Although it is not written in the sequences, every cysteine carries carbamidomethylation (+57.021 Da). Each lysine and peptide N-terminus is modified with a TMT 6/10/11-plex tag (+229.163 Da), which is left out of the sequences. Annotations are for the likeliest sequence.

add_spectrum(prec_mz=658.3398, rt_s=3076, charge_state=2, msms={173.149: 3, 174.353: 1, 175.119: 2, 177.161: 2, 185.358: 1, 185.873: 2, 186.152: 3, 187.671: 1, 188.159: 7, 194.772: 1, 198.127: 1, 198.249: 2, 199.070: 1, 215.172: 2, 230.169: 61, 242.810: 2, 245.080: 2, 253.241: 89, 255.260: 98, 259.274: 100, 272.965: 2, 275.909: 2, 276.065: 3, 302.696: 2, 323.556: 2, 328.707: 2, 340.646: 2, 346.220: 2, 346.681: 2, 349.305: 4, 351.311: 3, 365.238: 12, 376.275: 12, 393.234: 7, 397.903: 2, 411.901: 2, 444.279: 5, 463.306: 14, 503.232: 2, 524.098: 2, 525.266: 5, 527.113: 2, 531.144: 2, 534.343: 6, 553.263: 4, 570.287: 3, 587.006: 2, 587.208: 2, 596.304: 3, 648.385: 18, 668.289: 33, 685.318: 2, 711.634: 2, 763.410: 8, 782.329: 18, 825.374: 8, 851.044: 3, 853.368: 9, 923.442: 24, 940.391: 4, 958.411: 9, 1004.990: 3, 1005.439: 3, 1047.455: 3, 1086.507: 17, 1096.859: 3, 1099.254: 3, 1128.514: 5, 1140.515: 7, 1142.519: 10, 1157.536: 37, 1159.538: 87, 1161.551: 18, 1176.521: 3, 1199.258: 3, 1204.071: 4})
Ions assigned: cleaved tag at 230.169, y6 at 923.442, y2 at 463.306, a1 at 365.238, y1 at 376.275, b5 at 853.368, y5 at 763.410, a5 at 825.374, b1 at 393.234, a2 at 525.266, b6 at 940.391, b2 at 553.263, a3 at 596.304
Best match: YCANDSK (confidence 70%)
Precursor neutral mass: 1314.665 Da

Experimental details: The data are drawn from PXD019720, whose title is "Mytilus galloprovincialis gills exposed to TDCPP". Species of origin: Mytilus galloprovincialis. Sample conditions: run type: fraction series; material: gills; mixed conditions: control, solvent control (acetone) and TDCPP 10 µg/L at 7 and 28 days; extract: high pH reversed-phase peptide fraction; fraction: fraction 3. The peptides come from proteins digested with trypsin. Spectra from LTQ Orbitrap Elite.